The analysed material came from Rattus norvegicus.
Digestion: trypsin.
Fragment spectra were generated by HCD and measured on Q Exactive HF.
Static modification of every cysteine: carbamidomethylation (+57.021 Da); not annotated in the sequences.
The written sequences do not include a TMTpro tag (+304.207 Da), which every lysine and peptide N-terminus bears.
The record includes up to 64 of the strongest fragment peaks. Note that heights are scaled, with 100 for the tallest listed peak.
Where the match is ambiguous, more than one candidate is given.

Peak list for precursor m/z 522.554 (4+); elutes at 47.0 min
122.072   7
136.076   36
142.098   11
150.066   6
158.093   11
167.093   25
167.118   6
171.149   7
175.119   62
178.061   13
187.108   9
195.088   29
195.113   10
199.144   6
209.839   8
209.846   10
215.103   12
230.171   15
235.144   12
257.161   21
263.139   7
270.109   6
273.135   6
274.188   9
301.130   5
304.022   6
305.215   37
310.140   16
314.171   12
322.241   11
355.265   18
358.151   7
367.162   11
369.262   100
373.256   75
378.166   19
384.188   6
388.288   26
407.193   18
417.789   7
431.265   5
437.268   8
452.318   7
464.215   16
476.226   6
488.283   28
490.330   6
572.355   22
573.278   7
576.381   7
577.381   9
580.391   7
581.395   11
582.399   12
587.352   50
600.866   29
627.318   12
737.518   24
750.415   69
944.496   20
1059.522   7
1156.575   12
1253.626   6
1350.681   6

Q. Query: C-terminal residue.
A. Arginine, written R.

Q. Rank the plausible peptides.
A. KPPPDGHYVDVVR, secure, 99%

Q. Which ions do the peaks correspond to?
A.
136.076  immonium Y
158.093  y1-NH3
167.093  int(GH-CO)
167.118  int(PP-CO)
171.149  int(VV-CO)
175.119  y1
187.108  int(VD-CO)
195.088  int(GH)
195.113  int(PP)
199.144  int(VV)
215.103  int(VD)
235.144  int(YV-CO)
257.161  y2-NH3
263.139  int(YV)
270.109  int(PDG)
273.135  int(HY-CO)
274.188  y2
301.130  int(HY)
305.215  whole tag
310.140  int(PPD)
314.171  int(VDV)
358.151  int(GHY)
367.162  int(PPDG)
369.262  b1++
373.256  y3
378.166  int(YVD)
407.193  int(PPPD)
417.789  b2++
464.215  int(PPPDG)
488.283  y4
572.355  b5++
587.352  y5
600.866  b6++
627.318  y11++
737.518  b1
750.415  y6
944.496  y8
1059.522  y9
1156.575  y10
1253.626  y11
1350.681  y12

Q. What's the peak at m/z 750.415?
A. The identity of the m/z 750.415 peak is y6: the last 6 residues (YVDVVR), charge 1+.

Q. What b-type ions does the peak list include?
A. b1, b2, b5 and b6.

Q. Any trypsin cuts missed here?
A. The peptide contains none.